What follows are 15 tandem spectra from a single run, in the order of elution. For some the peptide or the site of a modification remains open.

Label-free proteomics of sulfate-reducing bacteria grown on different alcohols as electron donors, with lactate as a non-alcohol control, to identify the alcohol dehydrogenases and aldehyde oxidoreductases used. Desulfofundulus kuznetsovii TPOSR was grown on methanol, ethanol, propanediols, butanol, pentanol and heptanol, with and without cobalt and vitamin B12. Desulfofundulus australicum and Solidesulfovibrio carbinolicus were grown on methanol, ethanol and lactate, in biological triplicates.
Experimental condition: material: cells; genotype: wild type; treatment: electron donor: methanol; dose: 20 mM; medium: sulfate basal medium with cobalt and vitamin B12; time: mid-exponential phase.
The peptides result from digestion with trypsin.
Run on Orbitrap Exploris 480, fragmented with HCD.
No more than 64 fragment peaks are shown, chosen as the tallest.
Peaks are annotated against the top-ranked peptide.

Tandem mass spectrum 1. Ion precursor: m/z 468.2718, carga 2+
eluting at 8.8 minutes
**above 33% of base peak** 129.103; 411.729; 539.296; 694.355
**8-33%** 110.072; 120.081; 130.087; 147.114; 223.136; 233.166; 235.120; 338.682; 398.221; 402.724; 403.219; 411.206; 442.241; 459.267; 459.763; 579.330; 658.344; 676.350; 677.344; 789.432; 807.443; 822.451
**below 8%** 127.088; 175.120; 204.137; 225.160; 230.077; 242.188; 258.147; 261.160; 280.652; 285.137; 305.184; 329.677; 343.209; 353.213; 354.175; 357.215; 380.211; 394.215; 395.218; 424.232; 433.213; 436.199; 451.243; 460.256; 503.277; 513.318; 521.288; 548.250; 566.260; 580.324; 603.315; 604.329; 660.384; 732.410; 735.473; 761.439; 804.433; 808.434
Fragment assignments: 147.114 (y1 +K), 579.330 (y4 +RFE), 694.355 (y5 +D), 822.451 (y6 +K), 411.729 (y6(2+)), 242.188 (b2 +LK), 357.215 (b3 +D), 513.318 (b4 +R), 660.384 (b5 +F), 789.432 (b6 +E), 395.218 (b6(2+)), 129.103 (y1-H2O), 130.087 (y1-NH3), 258.147 (y2-H2O), 676.350 (y5-H2O), 804.433 (y6-H2O), 402.724 (y6-H2O(2+)), 403.219 (y6-NH3(2+)), 225.160 (b2-NH3), 761.439 (a6), 459.267 (prec-H2O(2+)), 459.763 (prec-NH3(2+)), 548.250 (int. DRFE), 120.081 (imm(F))
Best hit: LKDRFEK (high, 99%)
Modifications: none
Mass error: +5.8 ppm
Measured neutral mass: 934.529 Da

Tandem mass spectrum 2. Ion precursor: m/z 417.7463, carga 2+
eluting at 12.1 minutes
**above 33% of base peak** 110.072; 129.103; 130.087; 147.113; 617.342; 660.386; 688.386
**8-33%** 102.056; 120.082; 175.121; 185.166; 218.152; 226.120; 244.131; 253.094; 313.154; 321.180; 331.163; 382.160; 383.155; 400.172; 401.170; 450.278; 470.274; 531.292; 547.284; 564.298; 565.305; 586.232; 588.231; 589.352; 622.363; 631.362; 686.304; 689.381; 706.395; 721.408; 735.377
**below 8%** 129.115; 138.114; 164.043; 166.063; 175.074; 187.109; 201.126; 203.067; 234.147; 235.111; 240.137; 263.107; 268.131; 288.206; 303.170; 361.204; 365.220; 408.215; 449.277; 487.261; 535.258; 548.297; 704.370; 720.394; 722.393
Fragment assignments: 147.113 (y1 +K), 218.152 (y2 +A), 365.220 (y3 +F), 565.305 (y5 +AE), 721.408 (y6 +R), 361.204 (y6(2+)), 470.274 (b4), 617.342 (b5 +F), 688.386 (b6 +A), 129.103 (y1-H2O), 130.087 (y1-NH3), 201.126 (y2-NH3), 547.284 (y5-H2O), 704.370 (y6-NH3), 589.352 (a5), 660.386 (a6), 102.056 (imm(E)), 120.082 (imm(F)), 129.115 (imm(R))
Best hit: LRAEFAK (fairly high, 95%)
Modifications: none
Mass error: +2.5 ppm
Protein: Acriflavine resistance protein B (C3Y92_04840, A0A4P6HJH1)
Measured neutral mass: 833.478 Da

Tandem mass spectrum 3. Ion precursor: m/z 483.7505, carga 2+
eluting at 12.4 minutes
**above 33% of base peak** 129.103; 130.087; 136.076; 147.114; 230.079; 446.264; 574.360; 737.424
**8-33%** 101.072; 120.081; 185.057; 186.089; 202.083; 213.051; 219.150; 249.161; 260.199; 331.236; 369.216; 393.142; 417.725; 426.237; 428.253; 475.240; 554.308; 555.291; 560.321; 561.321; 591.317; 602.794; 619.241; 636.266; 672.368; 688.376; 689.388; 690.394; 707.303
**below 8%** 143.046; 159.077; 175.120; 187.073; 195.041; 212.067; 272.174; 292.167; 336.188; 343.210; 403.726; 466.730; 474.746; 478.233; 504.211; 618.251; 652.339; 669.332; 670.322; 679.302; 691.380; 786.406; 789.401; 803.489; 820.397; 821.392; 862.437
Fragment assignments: 147.114 (y1 +K), 260.199 (y2 +L), 331.236 (y3 +A), 446.264 (y4 +D), 574.360 (y5 +K), 737.424 (y6 +Y), 369.216 (y6(2+)), 426.237 (y7(2+) +N), 230.079 (b2 +DN), 393.142 (b3 +Y), 636.266 (b5 +KD), 707.303 (b6 +A), 820.397 (b7 +L), 129.103 (y1-H2O), 130.087 (y1-NH3), 428.253 (y4-H2O), 417.725 (y7-NH3(2+)), 212.067 (b2-H2O), 213.051 (b2-NH3), 504.211 (b4-NH3), 618.251 (b5-H2O), 619.241 (b5-NH3), 202.083 (a2), 474.746 (prec-H2O(2+)), 475.240 (prec-NH3(2+)), 159.077 (int. DA-CO), 187.073 (int. DA), 292.167 (int. YK), 478.233 (int. YKDA), 136.076 (imm(Y))
Best hit: DNYKDALK (high, 99%)
Modifications: none
Mass error: +4.8 ppm
Protein: Basic amino acid ABC transporter substrate-binding protein (C3Y92_06705, A0A4P6HIG6)
Measured neutral mass: 965.486 Da

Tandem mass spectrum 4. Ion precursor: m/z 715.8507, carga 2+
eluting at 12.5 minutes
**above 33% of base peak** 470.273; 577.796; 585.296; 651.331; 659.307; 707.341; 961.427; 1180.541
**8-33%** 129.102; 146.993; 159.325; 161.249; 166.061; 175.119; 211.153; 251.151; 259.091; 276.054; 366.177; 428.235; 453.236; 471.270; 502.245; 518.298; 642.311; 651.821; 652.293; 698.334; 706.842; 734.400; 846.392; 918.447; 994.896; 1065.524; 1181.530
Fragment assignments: 846.392 (y7), 961.427 (y8 +D), 470.273 (b4), 585.296 (b5 +D), 577.796 (b10(2+)), 642.311 (b11(2+) +E), 259.091 (y2-H2O), 706.842 (prec-H2O(2+)), 707.341 (prec-NH3(2+))
Best hit: RVVDDRNGIEEE (fairly high, 90%)
Modifications: none
Mass error: +5.0 ppm
Protein: Phenylacetate-coenzyme A ligase (C3Y92_17860, A0A4P6HP09)
Measured neutral mass: 1429.687 Da

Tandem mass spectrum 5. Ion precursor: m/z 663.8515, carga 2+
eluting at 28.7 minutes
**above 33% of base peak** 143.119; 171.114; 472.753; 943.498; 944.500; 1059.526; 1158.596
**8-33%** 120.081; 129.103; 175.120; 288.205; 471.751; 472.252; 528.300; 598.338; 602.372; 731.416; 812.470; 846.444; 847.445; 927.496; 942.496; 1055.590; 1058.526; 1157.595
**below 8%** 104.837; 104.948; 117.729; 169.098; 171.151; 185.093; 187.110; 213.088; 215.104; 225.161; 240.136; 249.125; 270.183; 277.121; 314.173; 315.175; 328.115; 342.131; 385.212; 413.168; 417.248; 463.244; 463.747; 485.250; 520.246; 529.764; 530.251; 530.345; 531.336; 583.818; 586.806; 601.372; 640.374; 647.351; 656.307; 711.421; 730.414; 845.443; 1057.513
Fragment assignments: 175.120 (y1 +R), 288.205 (y2 +I), 417.248 (y3 +E), 601.372 (y5 +AL), 730.414 (y6 +E), 845.443 (y7 +D), 942.496 (y8 +P), 471.751 (y8(2+)), 1057.513 (y9 +D), 171.114 (b2 +AV), 270.183 (b3 +V), 385.212 (b4 +D), 143.119 (a2), 314.173 (int. VVD), 328.115 (int. DPD), 342.131 (int. PDE), 413.168 (int. PDEA)
Best hit: AVVDPDEALEIR (high, 99%)
Modifications: none
Mass error: +4.3 ppm
Protein: Chaperone protein HtpG (htpG, A0A4P6HHB8)
Measured neutral mass: 1325.688 Da

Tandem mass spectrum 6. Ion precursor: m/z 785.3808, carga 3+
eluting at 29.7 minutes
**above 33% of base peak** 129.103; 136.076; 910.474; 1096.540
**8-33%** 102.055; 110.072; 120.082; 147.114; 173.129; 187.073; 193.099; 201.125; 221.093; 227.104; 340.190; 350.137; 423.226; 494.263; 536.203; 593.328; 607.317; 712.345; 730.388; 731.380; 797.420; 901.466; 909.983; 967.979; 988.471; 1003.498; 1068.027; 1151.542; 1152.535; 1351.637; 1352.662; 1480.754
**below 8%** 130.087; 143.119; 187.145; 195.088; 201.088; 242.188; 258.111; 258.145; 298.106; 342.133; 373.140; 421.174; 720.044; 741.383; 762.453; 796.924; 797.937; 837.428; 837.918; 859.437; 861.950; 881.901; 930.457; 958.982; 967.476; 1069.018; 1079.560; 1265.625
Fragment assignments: 147.114 (y1 +K), 423.226 (y3 +FE), 494.263 (y4 +A), 593.328 (y5 +V), 730.388 (y6 +H), 859.437 (y7 +E), 988.471 (y8 +E), 1151.542 (y9 +Y), 796.924 (y13(2+)), 909.983 (y15(2+) +PE), 967.476 (y16(2+) +D), 221.093 (b2 +YG), 350.137 (b3 +E), 421.174 (b4 +A), 536.203 (b5 +D), 129.103 (y1-H2O), 130.087 (y1-NH3), 258.145 (y2-H2O), 731.380 (y12-H2O(2+)), 901.466 (y15-NH3(2+)), 958.982 (y16-NH3(2+)), 193.099 (a2), 173.129 (int. SL-CO), 187.073 (int. GE), 201.088 (int. EA), 201.125 (int. SL), 227.104 (int. PE), 242.188 (int. LK), 258.111 (int. GEA), 340.190 (int. PEL), 342.133 (int. DPE), 373.140 (int. GEAD), 102.055 (imm(E)), 110.072 (imm(H)), 120.082 (imm(F)), 136.076 (imm(Y)), 967.979 (y16(2+) 13C), 1152.535 (y9 13C)
Best hit: YGEADPELKSLYEEHVAFEK (high, 99%)
Modifications: none
Mass error: +3.9 ppm
Protein: DUF465 domain-containing protein (C3Y92_10465, A0A4P6HLP8)
Measured neutral mass: 2353.121 Da

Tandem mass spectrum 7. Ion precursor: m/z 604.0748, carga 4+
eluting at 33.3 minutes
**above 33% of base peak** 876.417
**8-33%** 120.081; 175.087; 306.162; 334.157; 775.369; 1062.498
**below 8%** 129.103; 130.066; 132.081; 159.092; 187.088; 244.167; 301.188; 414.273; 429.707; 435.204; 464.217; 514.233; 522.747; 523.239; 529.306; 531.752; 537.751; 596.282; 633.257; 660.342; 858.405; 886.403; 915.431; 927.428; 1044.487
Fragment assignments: 129.103 (y1-H2O), 120.081 (imm(F)), 159.092 (imm(W))
Best hit: KIIKESDPWVGEDGFAHLLMK (low, 60%)
Measured neutral mass: 2412.270 Da

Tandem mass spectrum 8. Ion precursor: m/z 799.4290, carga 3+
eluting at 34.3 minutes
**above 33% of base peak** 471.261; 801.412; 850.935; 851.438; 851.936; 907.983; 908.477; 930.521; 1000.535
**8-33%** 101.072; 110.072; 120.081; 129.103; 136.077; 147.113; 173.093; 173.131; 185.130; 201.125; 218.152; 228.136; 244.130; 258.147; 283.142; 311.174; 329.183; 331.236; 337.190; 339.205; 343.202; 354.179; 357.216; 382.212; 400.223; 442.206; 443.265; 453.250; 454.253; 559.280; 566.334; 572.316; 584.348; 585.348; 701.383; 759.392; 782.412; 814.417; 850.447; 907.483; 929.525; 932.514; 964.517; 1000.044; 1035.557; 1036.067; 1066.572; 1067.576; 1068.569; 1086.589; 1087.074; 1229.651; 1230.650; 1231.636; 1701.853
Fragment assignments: 147.113 (y1 +K), 218.152 (y2 +A), 331.236 (y3 +I), 929.525 (y8), 1066.572 (y9 +H), 1229.651 (y10 +Y), 850.447 (y15(2+)), 228.136 (b3 +AGV), 329.183 (b4 +T), 400.223 (b5 +A), 471.261 (b6 +A), 584.348 (b7 +I), 1068.569 (b12), 129.103 (y1-H2O), 201.125 (y2-NH3), 311.174 (b4-H2O), 382.212 (b5-H2O), 453.250 (b6-H2O), 566.334 (b7-H2O), 101.072 (a2), 443.265 (a6), 244.130 (int. TAA), 258.147 (int. GVT), 339.205 (int. PQL), 343.202 (int. VTAA), 357.216 (int. TAAI), 110.072 (imm(H)), 136.077 (imm(Y))
Best hit: AGVTAAIIGQDAVYHPQLMEIAK (high, 99%)
Modifications: none
Mass error: +3.4 ppm
Protein: Branched-chain amino acid ABC transporter substrate-binding protein (C3Y92_19645, A0A4P6HPU2)
Measured neutral mass: 2395.265 Da

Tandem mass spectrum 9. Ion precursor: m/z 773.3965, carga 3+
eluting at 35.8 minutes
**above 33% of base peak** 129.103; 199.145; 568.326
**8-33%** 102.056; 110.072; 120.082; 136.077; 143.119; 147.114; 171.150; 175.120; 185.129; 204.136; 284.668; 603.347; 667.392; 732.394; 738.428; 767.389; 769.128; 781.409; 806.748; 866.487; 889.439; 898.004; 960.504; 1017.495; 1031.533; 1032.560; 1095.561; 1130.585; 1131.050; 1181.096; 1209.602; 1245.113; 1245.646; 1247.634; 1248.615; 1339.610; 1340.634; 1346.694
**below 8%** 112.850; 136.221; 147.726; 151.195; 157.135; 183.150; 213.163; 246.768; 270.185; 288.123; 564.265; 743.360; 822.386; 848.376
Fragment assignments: 175.120 (y1 +R), 568.326 (y6), 284.668 (y6(2+)), 667.392 (y7 +V), 738.428 (y8 +A), 866.487 (y9 +Q), 564.265 (b5), 889.439 (b8 +PDL), 1339.610 (b12), 767.389 (prec-H2O(3+)), 288.123 (int. SAE), 102.056 (imm(E)), 136.077 (imm(Y))
Best hit: YGITEPDLYSAELQAVPAGPAR (fairly high, 90%)
Modifications: none
Mass error: +3.7 ppm
Protein: M18 family aminopeptidase (C3Y92_06885, A0A4P6HJE5)
Measured neutral mass: 2317.168 Da

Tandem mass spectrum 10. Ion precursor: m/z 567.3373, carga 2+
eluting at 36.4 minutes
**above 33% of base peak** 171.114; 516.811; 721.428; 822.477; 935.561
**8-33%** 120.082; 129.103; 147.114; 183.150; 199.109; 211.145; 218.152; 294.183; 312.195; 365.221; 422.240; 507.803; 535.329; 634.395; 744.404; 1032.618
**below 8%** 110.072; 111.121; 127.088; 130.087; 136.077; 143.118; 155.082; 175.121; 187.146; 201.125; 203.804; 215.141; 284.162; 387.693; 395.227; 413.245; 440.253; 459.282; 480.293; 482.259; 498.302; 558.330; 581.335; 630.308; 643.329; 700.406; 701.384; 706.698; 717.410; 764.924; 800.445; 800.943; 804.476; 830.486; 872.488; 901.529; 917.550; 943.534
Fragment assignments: 147.114 (y1 +K), 218.152 (y2 +A), 365.221 (y3 +F), 422.240 (y4 +G), 535.329 (y5 +L), 634.395 (y6 +V), 721.428 (y7 +S), 822.477 (y8 +T), 935.561 (y9 +L), 1032.618 (y10 +P), 516.811 (y10(2+)), 199.109 (b2 +TP), 312.195 (b3 +L), 413.245 (b4 +T), 129.103 (y1-H2O), 130.087 (y1-NH3), 201.125 (y2-NH3), 804.476 (y8-H2O), 917.550 (y9-H2O), 459.282 (y9-H2O(2+)), 507.803 (y10-H2O(2+)), 294.183 (b3-H2O), 395.227 (b4-H2O), 482.259 (b5-H2O), 581.335 (b6-H2O), 171.114 (a2), 558.330 (prec-H2O(2+)), 183.150 (int. PL-CO), 187.146 (int. LT-CO), 211.145 (int. PL), 215.141 (int. LT), 120.082 (imm(F))
Best hit: TPLTSVLGFAK (high, 99%)
Modifications: none
Mass error: +9.6 ppm
Measured neutral mass: 1132.660 Da

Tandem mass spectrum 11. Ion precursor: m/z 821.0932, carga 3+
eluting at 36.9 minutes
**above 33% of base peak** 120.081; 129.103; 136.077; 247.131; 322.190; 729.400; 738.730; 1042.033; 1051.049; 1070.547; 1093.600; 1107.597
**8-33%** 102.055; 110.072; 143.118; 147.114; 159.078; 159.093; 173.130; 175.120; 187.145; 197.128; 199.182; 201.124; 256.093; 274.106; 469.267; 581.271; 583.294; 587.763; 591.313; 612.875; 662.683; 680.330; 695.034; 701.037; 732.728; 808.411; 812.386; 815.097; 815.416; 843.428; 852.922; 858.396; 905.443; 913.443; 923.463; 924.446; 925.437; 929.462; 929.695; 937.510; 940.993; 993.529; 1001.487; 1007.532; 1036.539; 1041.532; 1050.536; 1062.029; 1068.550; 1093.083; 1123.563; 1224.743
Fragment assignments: 175.120 (y1 +R), 322.190 (y2 +F), 581.271 (y5 +GSD), 680.330 (y6 +V), 923.463 (y8 +DK), 1036.539 (y9 +I), 583.294 (y10(2+) +E), 937.510 (b9), 469.267 (b9(2+)), 1068.550 (b10 +M), 940.993 (b17(2+)), 1070.547 (b20(2+) +GSD), 905.443 (y8-H2O), 1050.536 (b10-H2O), 1062.029 (b20-NH3(2+)), 815.097 (prec-H2O(3+)), 815.416 (prec-NH3(3+)), 102.055 (imm(E)), 120.081 (imm(F))
Best hit: QAGTRNPVIMLDEIDKVGSDFR (fairly high, 90%)
Modifications: none
Mass error: +6.0 ppm
Protein: Lon protease (lon, A0A4P6HPL7)
Measured neutral mass: 2460.258 Da

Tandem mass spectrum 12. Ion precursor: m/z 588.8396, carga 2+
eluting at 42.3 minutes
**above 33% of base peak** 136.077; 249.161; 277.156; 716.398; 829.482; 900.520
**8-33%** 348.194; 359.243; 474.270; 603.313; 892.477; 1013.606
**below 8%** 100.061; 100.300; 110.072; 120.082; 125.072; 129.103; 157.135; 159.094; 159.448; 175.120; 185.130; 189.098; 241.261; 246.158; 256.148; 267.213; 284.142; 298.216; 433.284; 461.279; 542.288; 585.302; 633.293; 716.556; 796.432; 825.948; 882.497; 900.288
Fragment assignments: 175.120 (y1 +R), 246.158 (y2 +A), 359.243 (y3 +L), 474.270 (y4 +D), 603.313 (y5 +E), 716.398 (y6 +L), 829.482 (y7 +L), 900.520 (y8 +A), 1013.606 (y9 +L), 277.156 (b2 +YL), 348.194 (b3 +A), 461.279 (b4 +L), 585.302 (y5-H2O), 249.161 (a2), 433.284 (a4), 157.135 (int. LA-CO), 185.130 (int. LA), 298.216 (int. LAL), 136.077 (imm(Y))
Best hit: YLALLEDLAR (high, 99%)
Modifications: none
Mass error: +8.2 ppm
Protein: Radical SAM protein (C3Y92_18790, A0A4V0YRB0)
Measured neutral mass: 1175.665 Da

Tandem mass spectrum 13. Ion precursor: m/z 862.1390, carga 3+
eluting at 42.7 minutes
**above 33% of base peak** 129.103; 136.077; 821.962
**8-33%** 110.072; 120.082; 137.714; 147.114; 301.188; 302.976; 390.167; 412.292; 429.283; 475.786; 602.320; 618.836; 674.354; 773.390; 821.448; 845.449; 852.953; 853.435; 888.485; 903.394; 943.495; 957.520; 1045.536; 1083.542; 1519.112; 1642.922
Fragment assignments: 147.114 (y1 +K), 301.188 (y3 +PG), 429.283 (y4 +K), 412.292 (b4), 943.495 (b9), 129.103 (y1-H2O), 390.167 (int. PYE), 602.320 (int. PYEIV), 110.072 (imm(H)), 120.082 (imm(F)), 136.077 (imm(Y))
Best hit: GLKIEMDGVPYEIVDFLHVKPGK (low, 60%)
Measured neutral mass: 2583.395 Da

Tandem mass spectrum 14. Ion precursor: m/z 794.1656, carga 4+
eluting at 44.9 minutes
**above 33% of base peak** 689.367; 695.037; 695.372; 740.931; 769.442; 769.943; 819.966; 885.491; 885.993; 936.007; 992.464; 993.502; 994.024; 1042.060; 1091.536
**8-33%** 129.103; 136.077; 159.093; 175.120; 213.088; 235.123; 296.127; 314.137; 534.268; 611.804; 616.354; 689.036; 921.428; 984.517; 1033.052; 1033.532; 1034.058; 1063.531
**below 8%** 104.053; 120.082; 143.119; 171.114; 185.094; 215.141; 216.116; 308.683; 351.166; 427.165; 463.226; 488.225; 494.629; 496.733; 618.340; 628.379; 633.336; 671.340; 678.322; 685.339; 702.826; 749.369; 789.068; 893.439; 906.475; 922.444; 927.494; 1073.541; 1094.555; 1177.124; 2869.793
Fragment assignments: 175.120 (y1 +R), 616.354 (y5), 308.683 (y5(2+)), 740.931 (y13(2+)), 769.442 (y14(2+) +G), 819.966 (y15(2+) +T), 885.491 (y16(2+) +M), 936.007 (y17(2+) +T), 1042.060 (y19(2+) +PD), 695.037 (y19(3+)), 921.428 (b8), 992.464 (b9 +A), 496.733 (b9(2+)), 1091.536 (b10 +V), 702.826 (b13(2+) +PDT), 1073.541 (b20(2+)), 927.494 (y17-NH3(2+)), 984.517 (y18-H2O(2+)), 1033.052 (y19-H2O(2+)), 1033.532 (y19-NH3(2+)), 488.225 (b9-NH3(2+)), 216.116 (a2), 1063.531 (a10), 143.119 (int. VA-CO), 171.114 (int. VA), 185.094 (int. PD-CO), 213.088 (int. PD), 296.127 (int. PDT-H2O), 314.137 (int. PDT), 534.268 (int. PHEVA), 633.336 (int. PHEVAV), 104.053 (imm(M)), 159.093 (imm(W)), 695.372 (y19(3+) 13C), 769.943 (y14(2+) 13C), 885.993 (y16(2+) 13C)
Best hit: GWNTPHEVAVPDTMTGPELLALLDVGRER (fairly high, 90%)
Modifications: none
Mass error: +11.3 ppm
Protein: Thiamine S protein (C3Y92_00785, A0A4P6HFC4)
Measured neutral mass: 3172.633 Da

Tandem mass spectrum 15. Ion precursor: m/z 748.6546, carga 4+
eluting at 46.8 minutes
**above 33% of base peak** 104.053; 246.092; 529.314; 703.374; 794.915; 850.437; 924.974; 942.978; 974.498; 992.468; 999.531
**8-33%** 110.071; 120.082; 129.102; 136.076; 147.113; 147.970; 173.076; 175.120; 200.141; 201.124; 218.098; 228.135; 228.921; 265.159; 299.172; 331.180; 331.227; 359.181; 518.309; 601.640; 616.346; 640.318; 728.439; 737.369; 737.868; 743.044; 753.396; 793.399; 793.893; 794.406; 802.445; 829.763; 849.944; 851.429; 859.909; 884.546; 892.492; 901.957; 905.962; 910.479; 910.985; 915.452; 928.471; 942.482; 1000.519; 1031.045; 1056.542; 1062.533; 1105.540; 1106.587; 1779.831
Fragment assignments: 175.120 (y1 +R), 529.314 (y5), 265.159 (y5(2+)), 616.346 (y6 +S), 703.374 (y7 +S), 802.445 (y8 +V), 753.396 (y20(3+)), 794.915 (b14(2+)), 924.974 (b16(2+) +PY), 974.498 (b17(2+) +V), 1031.045 (b18(2+) +L), 110.071 (imm(H)), 120.082 (imm(F)), 136.076 (imm(Y))
Best hit: HLGALLEVDEIFHNPYVLEVSSPGLSR (fairly high, 90%)
Modifications: none
Mass error: +13.1 ppm
Protein: Ribosome maturation factor RimP (rimP, A0A4P6HIA5)
Measured neutral mass: 2990.589 Da